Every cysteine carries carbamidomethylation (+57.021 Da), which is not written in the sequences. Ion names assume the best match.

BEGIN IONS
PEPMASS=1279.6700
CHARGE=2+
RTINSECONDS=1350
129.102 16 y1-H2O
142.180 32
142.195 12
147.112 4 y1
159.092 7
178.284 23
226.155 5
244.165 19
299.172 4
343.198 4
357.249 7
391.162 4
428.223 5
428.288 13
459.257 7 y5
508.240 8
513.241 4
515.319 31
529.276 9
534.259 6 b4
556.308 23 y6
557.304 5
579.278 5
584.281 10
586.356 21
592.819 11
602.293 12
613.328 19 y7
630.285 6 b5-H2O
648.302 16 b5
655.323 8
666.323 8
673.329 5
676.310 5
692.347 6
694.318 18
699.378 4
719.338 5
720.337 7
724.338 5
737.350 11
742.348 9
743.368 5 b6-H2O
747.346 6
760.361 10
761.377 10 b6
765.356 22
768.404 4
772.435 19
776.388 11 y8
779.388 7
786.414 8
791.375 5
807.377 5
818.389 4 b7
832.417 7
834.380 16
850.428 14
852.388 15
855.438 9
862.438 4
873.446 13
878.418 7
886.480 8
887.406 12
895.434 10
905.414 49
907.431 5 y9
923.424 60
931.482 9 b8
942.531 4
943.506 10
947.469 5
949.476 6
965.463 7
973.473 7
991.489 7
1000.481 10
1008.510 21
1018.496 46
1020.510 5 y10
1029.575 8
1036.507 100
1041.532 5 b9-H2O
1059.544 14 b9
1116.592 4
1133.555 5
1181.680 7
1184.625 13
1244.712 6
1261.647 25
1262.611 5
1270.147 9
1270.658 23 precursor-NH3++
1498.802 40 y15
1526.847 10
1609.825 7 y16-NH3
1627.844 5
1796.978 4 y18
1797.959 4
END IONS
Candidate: EKFENLGIQPPKGVLMYGPPGTGK selected as M+1 (leaning); else EKFENLGIQ(+0.98)PPKGVLMYGPPGTGK (doubtful)
Deamidation and a 13C precursor both add about 1 Da.
Protein: 26S proteasome regulatory subunit 6A (Psmc3, O88685) | Protein positions: 213-236

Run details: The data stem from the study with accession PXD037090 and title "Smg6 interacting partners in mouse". Sample origin: Mus musculus. Sample conditions: material: chromatoid body from testis; genotype: Smg6 germ-cell conditional knockout (Ngn3-Cre); extract: DDX4 immunoprecipitation (chromatoid body isolation). Cleavage enzyme: trypsin. The fragmentation method was HCD, and the measurements were made on LTQ Orbitrap Elite.